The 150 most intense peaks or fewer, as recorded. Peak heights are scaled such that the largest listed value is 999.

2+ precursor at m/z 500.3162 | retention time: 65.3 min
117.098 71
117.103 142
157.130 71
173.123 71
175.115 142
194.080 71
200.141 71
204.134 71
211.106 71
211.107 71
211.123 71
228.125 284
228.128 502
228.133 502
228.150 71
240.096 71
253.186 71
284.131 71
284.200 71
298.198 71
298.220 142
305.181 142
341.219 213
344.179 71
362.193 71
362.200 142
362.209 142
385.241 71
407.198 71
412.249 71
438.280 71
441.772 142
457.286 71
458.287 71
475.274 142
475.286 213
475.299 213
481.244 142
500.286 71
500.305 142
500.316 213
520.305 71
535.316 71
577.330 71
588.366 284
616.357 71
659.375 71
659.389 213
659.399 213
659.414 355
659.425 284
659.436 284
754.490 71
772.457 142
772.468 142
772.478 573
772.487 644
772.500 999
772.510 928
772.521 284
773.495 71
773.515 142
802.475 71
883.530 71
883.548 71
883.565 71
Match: VQIAILGTGK, 0.99
Calculated mass: 998.6124 Da | Error: +5.4 ppm | Bonds covered: 7 of 9 | Order not shown by the fragments: V1-Q2, G9-K10
Peaks accounted for:
- 200.141: a2
- 204.134: y2
- 211.107: b2-NH3
- 228.133: b2
- 305.181: y3
- 341.219: b3
- 362.200: y4
- 385.241: internal ILGT
- 412.249: b4
- 441.772: y9-H2O++
- 457.286: y5-H2O
- 475.286: y5
- 588.366: y6
- 659.414: y7
- 754.490: y8-H2O
- 772.487: y8
- 883.530: y9-NH3

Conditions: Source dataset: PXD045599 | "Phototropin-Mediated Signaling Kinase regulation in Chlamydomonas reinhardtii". The sample was taken from Chlamydomonas reinhardtii. Protease: trypsin. Spectrometer: TripleTOF 5600.